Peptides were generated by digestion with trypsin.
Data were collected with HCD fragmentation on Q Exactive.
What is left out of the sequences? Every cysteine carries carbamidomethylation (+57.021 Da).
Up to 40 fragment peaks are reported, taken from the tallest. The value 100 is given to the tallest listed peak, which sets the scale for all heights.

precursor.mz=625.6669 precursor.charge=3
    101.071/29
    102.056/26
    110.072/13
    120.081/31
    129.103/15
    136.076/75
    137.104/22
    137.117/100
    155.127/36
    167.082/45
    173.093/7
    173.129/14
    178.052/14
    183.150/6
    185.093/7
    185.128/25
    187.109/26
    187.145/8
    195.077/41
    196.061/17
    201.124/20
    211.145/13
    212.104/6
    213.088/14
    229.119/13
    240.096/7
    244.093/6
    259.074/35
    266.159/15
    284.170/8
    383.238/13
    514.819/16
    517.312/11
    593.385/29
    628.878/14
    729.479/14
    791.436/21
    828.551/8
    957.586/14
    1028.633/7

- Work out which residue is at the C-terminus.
  That is lysine (K).

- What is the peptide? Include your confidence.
    EM[Oxidation]QDVDLAEVK[Label:13C(6)15N(2)]PLVEK[Label:13C(6)15N(2)] | 0.99

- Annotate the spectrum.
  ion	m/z
y(1) +K[Label:13C(6)15N(2)]	155.127
y(2) +E	284.170
y(3) +V	383.238
y(6) +K[Label:13C(6)15N(2)]PL	729.479
y(7) +V	828.551
y(8) +E	957.586
y(9) +A	1028.633
y(9)++	514.819
y(11)++ +DL	628.878
y(1)-H2O	137.117
y(2)-H2O	266.159
y(14)-NH3++	791.436
b(2)-CH4SO	213.088
b(2)-H2O	259.074
a(1)	102.056
imm(Q)	101.071

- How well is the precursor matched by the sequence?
  Referenced to the computed m/z of 625.6632, the error is +5.9 ppm.

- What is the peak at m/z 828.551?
  m/z: 828.551 | Ion: y(7) | Description: the last 7 residues (VKPLVEK), charge 1+